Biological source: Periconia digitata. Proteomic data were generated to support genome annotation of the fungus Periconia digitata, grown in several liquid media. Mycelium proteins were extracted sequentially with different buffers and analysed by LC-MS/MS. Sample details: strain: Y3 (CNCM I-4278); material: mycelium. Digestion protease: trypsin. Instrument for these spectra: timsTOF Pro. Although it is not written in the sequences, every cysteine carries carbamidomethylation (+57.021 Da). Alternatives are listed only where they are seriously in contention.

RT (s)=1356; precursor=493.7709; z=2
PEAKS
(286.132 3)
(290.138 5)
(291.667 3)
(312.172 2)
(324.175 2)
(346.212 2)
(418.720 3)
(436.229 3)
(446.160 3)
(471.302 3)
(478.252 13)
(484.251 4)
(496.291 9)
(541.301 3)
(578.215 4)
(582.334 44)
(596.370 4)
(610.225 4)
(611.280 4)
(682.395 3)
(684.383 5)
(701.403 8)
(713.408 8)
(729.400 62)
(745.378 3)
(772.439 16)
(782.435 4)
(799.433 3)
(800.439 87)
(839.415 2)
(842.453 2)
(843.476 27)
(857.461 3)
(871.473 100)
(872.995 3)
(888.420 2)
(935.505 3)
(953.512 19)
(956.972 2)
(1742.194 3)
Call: RPSIQFAAP (prob. 90%)
Monoisotopic mass: 985.5345 Da | Error: -7.4 ppm | Explained intensity: 73% | Cleavages seen: 4 of 8 | Neutral mass: 985.527 Da | Order not fixed by the main ion series: R1-Q5
Peaks accounted for: 291.667 is b5^2+ | 582.334 is b5 | 701.403 is a6 | 729.400 is b6 | 772.439 is a7 | 782.435 is b7-18 | 800.439 is b7 | 843.476 is a8 | 871.473 is b8